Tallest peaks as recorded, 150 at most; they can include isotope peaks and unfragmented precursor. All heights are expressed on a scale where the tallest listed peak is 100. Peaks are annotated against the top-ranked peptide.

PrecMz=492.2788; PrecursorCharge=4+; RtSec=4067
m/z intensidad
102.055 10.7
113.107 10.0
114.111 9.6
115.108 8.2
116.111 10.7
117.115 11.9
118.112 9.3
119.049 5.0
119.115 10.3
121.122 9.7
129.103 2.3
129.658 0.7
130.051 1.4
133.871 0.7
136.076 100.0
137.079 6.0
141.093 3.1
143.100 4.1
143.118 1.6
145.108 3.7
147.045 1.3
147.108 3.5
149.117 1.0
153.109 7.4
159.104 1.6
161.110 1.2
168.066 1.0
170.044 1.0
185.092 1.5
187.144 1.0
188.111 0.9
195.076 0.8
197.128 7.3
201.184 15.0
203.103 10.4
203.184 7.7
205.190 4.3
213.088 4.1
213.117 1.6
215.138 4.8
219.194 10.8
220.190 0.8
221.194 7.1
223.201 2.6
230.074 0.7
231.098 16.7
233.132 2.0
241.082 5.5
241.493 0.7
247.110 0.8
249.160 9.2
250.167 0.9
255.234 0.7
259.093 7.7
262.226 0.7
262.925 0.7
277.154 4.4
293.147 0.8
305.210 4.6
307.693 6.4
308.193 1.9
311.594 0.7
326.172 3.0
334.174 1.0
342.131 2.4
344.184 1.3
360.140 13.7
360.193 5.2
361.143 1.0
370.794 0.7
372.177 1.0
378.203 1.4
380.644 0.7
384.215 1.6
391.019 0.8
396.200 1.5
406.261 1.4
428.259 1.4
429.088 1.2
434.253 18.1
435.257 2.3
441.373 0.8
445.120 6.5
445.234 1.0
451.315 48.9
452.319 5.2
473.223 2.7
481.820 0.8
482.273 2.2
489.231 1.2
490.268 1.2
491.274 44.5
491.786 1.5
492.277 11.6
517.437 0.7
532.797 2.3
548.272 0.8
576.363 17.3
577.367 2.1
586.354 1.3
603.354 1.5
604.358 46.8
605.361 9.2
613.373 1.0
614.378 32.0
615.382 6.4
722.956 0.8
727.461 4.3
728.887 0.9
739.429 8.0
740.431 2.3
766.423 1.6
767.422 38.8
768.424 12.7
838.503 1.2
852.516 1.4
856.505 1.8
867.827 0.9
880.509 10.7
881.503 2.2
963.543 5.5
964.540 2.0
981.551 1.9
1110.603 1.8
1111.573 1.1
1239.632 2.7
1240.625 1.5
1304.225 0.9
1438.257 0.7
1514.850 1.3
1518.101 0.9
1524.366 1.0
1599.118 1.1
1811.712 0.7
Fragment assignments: 102.055 = E immonium, 113.107 = tag reporter, 114.111 = tag reporter, 115.108 = tag reporter, 116.111 = tag reporter, 117.115 = tag reporter, 118.112 = tag reporter, 119.115 = tag reporter, 121.122 = tag reporter, 136.076 = Y immonium, 137.079 = Y immonium isotope, 187.144 = int(IT-CO), 197.128 = int(IT-H2O), 203.103 = int(TE-CO), 213.088 = int(TE-H2O), 215.138 = int(IT), 231.098 = int(TE), 241.082 = int(EE-H2O), 249.160 = int(LY-CO), 250.167 = int(LY-CO) isotope, 259.093 = int(EE), 277.154 = int(LY), 305.210 = whole tag, 307.693 = y2++, 308.193 = y2++ isotope, 326.172 = int(ITE-H2O), 334.174 = int(GLY), 342.131 = int(TEE-H2O), 344.184 = int(ITE), 360.140 = int(TEE), 360.193 = int(YIT-H2O), 361.143 = int(TEE) isotope, 372.177 = int(EEI), 378.203 = int(YIT), 406.261 = a1+, 434.253 = b1+, 435.257 = b1+ isotope, 451.315 = y1+, 452.319 = y1+ isotope, 473.223 = int(ITEE), 492.277 = precursor++++, 576.363 = a3+, 577.367 = a3+ isotope, 604.358 = b3+, 605.361 = b3+ isotope, 614.378 = y2+, 615.382 = y2+ isotope, 727.461 = y3+, 739.429 = a4+, 740.431 = a4+ isotope, 767.422 = b4+, 768.424 = b4+ isotope, 838.503 = y4-H2O+, 852.516 = a5+, 856.505 = y4+, 880.509 = b5+, 881.503 = b5+ isotope, 963.543 = b6-H2O+, 964.540 = b6-H2O+ isotope, 981.551 = b6+, 1110.603 = b7+, 1239.632 = b8+, 1240.625 = b8+ isotope
Putative IDs:
  [iTRAQ8plex]-EGLYITEEIYK[iTRAQ8plex] (99%)
Modified residues: an iTRAQ 8-plex tag on the N-terminus and an iTRAQ 8-plex tag on K11
Calculated monoisotopic mass: 1965.0920 Da
Error: -3.0 ppm
Explained intensity: 76%
Bonds covered: 9 of 10
Neutral mass: 1965.086 Da
Residues whose order the peaks leave open: G2-L3

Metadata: Sample species: Rattus rattus. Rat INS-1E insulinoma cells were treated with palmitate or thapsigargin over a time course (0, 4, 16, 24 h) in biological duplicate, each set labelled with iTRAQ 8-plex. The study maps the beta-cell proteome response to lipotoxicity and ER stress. The sample: material: INS-1E insulinoma cells; strain: INS-1E. Protease used: trypsin. Note that the data were acquired on LTQ Orbitrap Velos with HCD fragmentation.